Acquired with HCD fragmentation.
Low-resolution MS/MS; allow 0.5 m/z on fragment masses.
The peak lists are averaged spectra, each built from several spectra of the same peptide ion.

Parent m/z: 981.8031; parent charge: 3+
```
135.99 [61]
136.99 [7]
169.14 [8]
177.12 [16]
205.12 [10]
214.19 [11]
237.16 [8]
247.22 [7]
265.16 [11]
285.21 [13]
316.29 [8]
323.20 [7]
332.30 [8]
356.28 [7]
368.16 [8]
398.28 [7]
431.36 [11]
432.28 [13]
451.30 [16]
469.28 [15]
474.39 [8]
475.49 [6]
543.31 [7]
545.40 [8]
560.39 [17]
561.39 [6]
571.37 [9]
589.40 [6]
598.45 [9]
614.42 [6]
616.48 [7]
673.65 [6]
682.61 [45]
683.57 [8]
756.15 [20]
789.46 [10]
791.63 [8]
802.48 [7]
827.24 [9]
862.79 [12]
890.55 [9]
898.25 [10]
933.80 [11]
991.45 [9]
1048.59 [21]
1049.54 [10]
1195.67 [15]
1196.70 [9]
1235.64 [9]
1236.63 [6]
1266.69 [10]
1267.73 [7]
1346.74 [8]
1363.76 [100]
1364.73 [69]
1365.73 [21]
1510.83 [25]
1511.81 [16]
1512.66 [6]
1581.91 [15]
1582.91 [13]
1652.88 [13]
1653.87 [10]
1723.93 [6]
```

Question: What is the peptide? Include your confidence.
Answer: GFYTYDAFLAAAAAFPAFGTTGGDEQRK
Posterior probability: 0.99

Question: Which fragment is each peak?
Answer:
imm(Y): 135.99
a2: 177.12
b2: 205.12
y2-H2O: 285.21
b3: 368.16
y3: 431.36
b4-H2O: 451.30
b4: 469.28
y4-NH3: 543.31
y4: 560.39
y4 M+1: 561.39
y11 2+: 598.45
b5-H2O: 614.42
y13 2+: 682.61
y14 2+: 756.15
y7: 789.46
y15 2+: 791.63
y16 2+: 827.24
y17 2+: 862.79
y8: 890.55
y18 2+: 898.25
y19 2+: 933.80
y9: 991.45
y10: 1048.59
y10 M+1: 1049.54
y11: 1195.67
y11 M+1: 1196.70
y12: 1266.69
y12 M+1: 1267.73
y13-NH3: 1346.74
y13: 1363.76
y13 M+1: 1364.73
y14: 1510.83
y14 M+1: 1511.81
y15: 1581.91
y15 M+1: 1582.91
y16: 1652.88
y16 M+1: 1653.87
y17: 1723.93